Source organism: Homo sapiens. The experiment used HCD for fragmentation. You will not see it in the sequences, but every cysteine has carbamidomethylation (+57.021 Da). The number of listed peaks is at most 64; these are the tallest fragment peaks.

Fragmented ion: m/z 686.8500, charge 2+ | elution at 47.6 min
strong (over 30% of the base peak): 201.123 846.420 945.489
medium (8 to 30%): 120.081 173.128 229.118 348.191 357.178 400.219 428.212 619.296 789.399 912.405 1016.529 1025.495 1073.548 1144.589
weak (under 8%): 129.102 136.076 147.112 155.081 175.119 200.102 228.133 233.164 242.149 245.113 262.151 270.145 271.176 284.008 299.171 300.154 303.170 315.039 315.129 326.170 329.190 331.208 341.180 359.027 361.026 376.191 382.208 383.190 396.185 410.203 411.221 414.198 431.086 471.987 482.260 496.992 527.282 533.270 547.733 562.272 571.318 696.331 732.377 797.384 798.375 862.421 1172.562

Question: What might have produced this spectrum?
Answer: DLAGAVGGLGWNSR - 99%

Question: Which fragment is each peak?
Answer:
- y1, 175.12
- y2, 262.15
- y3, 376.19
- y4, 562.27
- y5, 619.30
- y6, 732.38
- y7, 789.40
- y8, 846.42
- y9, 945.49
- y10, 1016.53
- y11, 1073.55
- y12, 1144.59
- b2, 229.12
- b3, 300.15
- b4, 357.18
- b5, 428.21
- b6, 527.28
- b5-H2O, 410.20
- a2, 201.12
- a5, 400.22
- int(AGA), 200.10
- int(GAV), 228.13
- int(LAG), 242.15
- int(AGAV), 299.17

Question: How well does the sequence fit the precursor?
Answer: Error in ppm: -3.0 (calculated m/z 686.8520).

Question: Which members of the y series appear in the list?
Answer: y1, y2, y3, y4, y5, y6, y7, y8, y9, y10, y11 and y12.